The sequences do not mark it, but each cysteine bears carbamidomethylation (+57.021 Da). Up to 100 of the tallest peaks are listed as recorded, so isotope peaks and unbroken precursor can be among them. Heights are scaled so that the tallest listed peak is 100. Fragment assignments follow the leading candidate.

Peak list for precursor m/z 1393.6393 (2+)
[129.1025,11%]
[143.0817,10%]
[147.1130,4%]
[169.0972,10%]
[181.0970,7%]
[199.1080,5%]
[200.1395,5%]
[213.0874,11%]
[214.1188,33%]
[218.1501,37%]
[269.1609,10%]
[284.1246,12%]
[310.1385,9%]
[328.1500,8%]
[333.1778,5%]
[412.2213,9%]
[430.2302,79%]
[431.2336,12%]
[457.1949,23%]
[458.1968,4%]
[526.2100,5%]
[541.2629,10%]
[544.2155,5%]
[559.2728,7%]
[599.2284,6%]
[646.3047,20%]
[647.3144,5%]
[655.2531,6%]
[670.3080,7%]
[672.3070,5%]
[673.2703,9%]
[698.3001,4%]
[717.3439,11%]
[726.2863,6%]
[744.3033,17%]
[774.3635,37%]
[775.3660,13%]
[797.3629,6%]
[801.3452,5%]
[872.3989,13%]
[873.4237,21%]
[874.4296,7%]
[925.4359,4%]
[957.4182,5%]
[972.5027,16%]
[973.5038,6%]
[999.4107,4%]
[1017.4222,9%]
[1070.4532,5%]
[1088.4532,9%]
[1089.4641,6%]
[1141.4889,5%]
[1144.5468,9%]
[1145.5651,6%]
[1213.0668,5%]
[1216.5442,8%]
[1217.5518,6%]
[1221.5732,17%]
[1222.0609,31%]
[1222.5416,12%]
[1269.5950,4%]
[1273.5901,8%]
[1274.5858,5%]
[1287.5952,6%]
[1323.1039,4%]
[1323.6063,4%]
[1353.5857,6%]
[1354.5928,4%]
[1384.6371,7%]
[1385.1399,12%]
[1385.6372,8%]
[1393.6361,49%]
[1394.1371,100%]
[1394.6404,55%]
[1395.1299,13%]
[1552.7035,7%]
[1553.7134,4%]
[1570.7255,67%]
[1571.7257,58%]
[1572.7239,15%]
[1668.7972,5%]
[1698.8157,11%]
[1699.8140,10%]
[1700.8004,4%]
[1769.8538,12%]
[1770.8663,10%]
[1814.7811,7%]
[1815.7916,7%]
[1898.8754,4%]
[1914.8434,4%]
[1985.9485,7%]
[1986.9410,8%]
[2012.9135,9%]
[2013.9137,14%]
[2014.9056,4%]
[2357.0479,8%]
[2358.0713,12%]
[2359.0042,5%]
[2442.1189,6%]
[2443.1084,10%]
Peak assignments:
- y1 +K, 147.11
- y2 +A, 218.15
- y3 +D, 333.18
- y4 +P, 430.23
- y5 +E, 559.27
- y6 +S, 646.30
- y7 +A, 717.34
- y8 +G, 774.36
- y9 +V, 873.42
- y10 +V, 972.50
- y12 +GD, 1144.55
- y13 +E, 1273.59
- y16 +PAE, 1570.73
- y17 +K, 1698.82
- y18 +A, 1769.85
- y19 +E, 1898.88
- y20 +S, 1985.95
- y24, 2442.12
- y24++, 1221.57
- b2 +AA, 143.08
- b3 +A, 214.12
- b7, 672.31
- b8 +E, 801.35
- b10 +SE, 1017.42
- b11 +A, 1088.45
- b12 +K, 1216.54
- b14 +PA, 1384.64
- b18, 1814.78
- b19++ +V, 957.42
- b20 +V, 2012.91
- b24, 2357.05
- y1-H2O, 129.10
- y2-H2O, 200.14
- y4-H2O, 412.22
- y5-H2O, 541.26
- y16-H2O, 1552.70
- b10-H2O, 999.41
- b11-H2O, 1070.45
- parent++, 1393.64
- int PA, 169.10
- int PT-H2O, 181.10
- int PT, 199.11
- int PD, 213.09
- int PDA, 284.12
- int PTE-H2O, 310.14
- int PTE, 328.15
- int PTEE, 457.19
- int PAEEGD, 599.23
- int PTEESE, 673.27
- y4 13C, 431.23
- int PTEE 13C, 458.20
- y6 13C, 647.31
- y8 13C, 775.37
- y9 13C, 874.43
- y10 13C, 973.50
- b11 13C, 1089.46
- y12 13C, 1145.57
- b12 13C, 1217.55
- y24++ 13C, 1222.06
- y13 13C, 1274.59
- b14 13C, 1385.64
- parent++ 13C, 1394.14
- parent++ 13C2, 1394.64
- parent++ 13C3, 1395.13
- y16-H2O 13C, 1553.71
- y16 13C, 1571.73
- y16 13C2, 1572.72
- y17 13C, 1699.81
- y17 13C2, 1700.80
- y18 13C, 1770.87
- b18 13C, 1815.79
- y20 13C, 1986.94
- b20 13C, 2013.91
- b20 13C2, 2014.91
- b24 13C, 2358.07
- y24 13C, 2443.11
Peptide: AAAMPTEESEAKPAEEGDVVGASEPDAK (prob. 99%)
Modified residues: none
Error: +1.5 ppm
Explained intensity: 87%
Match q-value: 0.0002
Protein match: Large ribosomal subunit protein bL17 (rplQ, P9WHD3)
Location: 141-168
Protein's organism: Mycobacterium tuberculosis
Neutral mass: 2785.264 Da
Order taken from the database: P5-E7, P13-A14, G17-D18

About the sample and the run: The sample was sourced from Mycobacterium tuberculosis TBR27. Sample details: material: inner membrane domain fraction; medium: Middlebrook 7H9 with OADC. Digested with trypsin. What were the spectra measured on? Q Exactive.